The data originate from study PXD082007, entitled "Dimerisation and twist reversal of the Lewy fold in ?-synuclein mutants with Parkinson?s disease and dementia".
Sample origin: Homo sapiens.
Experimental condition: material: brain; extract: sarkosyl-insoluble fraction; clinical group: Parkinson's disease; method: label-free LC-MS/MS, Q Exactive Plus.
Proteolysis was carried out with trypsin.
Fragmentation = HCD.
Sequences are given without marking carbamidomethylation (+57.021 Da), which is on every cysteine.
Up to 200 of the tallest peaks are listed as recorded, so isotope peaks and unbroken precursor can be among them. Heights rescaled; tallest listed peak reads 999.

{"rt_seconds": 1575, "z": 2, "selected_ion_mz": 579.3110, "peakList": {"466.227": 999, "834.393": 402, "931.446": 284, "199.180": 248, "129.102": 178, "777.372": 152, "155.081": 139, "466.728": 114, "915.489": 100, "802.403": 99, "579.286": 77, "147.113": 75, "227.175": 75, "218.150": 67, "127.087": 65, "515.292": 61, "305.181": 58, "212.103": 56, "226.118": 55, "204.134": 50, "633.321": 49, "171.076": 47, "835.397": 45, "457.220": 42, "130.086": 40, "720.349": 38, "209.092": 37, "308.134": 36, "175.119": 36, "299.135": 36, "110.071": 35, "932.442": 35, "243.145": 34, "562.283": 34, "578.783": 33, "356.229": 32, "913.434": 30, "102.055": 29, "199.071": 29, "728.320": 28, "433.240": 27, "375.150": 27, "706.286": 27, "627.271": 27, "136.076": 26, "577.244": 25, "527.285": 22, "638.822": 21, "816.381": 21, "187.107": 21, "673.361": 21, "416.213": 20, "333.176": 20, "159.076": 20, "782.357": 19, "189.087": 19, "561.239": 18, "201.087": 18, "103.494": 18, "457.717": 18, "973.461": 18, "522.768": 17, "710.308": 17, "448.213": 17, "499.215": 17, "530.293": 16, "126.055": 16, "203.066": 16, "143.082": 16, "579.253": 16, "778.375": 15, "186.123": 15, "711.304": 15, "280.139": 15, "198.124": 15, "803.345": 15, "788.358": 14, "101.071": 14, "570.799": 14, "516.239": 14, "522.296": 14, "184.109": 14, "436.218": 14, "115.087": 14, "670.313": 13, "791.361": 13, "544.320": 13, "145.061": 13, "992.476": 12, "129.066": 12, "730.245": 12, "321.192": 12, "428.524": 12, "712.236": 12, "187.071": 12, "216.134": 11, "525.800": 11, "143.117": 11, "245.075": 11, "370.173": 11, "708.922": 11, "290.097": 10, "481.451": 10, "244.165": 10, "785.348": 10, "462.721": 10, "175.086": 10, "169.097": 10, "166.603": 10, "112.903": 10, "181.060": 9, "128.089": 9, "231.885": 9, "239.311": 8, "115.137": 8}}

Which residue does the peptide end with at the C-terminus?
K (lysine).

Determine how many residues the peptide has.
Peptide length = 12 residues.

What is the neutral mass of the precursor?
It comes to 1156.607 Da, via (m/z − 1.00728) × 2.

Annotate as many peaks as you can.
- 147.113: y1
- 204.134: y2
- 305.181: y3
- 433.240: y4
- 562.283: y5
- 633.321: y6
- 720.349: y7
- 777.372: y8
- 834.393: y9
- 931.446: y10
- 466.227: y10 2+
- 522.768: y11 2+
- 227.175: b2
- 129.102: y1-H2O
- 130.086: y1-NH3
- 186.123: y2-H2O
- 187.107: y2-NH3
- 416.213: y4-NH3
- 816.381: y9-H2O
- 913.434: y10-H2O
- 457.220: y10-H2O 2+
- 199.180: a2
- 570.799: prec-NH3 2+
- 127.087: internal-PG-CO
- 145.061: internal-GS
- 155.081: internal-PG
- 159.076: internal-SA
- 201.087: internal-AE
- 212.103: internal-PGG
- 299.135: internal-PGGS
- 370.173: internal-PGGSA
- 499.215: internal-PGGSAE
- 101.071: Imm-Q
- 102.055: Imm-E
- 128.089: internal-PG-CO M+1
- 466.728: y10 2+ M+1
- 778.375: y8 M+1
- 835.397: y9 M+1
- 932.442: y10 M+1

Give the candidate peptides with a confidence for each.
1. ILPGGSAEQTGK (confidence 99%)

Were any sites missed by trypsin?
Count: 0.